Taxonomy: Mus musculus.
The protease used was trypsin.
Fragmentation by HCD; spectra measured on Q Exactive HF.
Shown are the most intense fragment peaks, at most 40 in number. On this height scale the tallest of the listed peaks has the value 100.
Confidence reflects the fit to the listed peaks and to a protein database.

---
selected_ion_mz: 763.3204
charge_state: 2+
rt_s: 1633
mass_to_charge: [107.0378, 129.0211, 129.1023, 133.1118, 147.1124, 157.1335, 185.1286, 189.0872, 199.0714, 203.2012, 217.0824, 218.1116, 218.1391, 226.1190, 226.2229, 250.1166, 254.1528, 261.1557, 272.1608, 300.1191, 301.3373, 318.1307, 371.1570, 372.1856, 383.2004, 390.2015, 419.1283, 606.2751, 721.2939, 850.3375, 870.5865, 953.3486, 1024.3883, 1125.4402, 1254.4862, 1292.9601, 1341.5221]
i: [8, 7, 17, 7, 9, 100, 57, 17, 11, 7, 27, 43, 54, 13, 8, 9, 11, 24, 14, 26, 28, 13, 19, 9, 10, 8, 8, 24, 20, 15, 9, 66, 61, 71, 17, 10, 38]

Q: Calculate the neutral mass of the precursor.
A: Result 1524.626 Da; calc: (m/z − 1.00728) × 2.

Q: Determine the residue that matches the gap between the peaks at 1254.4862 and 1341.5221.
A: Gap 87.0359: serine (S), residue mass 87.0320.

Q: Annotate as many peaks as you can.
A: 147.1124 y1+, 261.1557 y2+, 390.2015 y3+, 606.2751 y5+, 721.2939 y6+, 850.3375 y7+, 953.3486 y8+, 1024.3883 y9+, 1125.4402 y10+, 1254.4862 y11+, 1341.5221 y12+, 185.1286 b2+, 272.1608 b3+, 129.1023 y1-H2O+, 372.1856 y3-H2O+, 254.1528 b3-H2O+, 157.1335 a2+, 189.0872 internal SE-CO, 199.0714 internal SE-H2O, 217.0824 internal SE, 300.1191 internal SET-H2O, 318.1307 internal SET

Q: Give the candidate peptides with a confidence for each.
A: ALSETACEDSEENK, 0.99

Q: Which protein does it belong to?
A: Volume-regulated anion channel subunit LRRC8D (Lrrc8d, Q8BGR2), residues 213 to 226.

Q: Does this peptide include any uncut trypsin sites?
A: None present.

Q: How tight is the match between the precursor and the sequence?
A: Theoretical m/z 763.3198; mass error +0.8 ppm.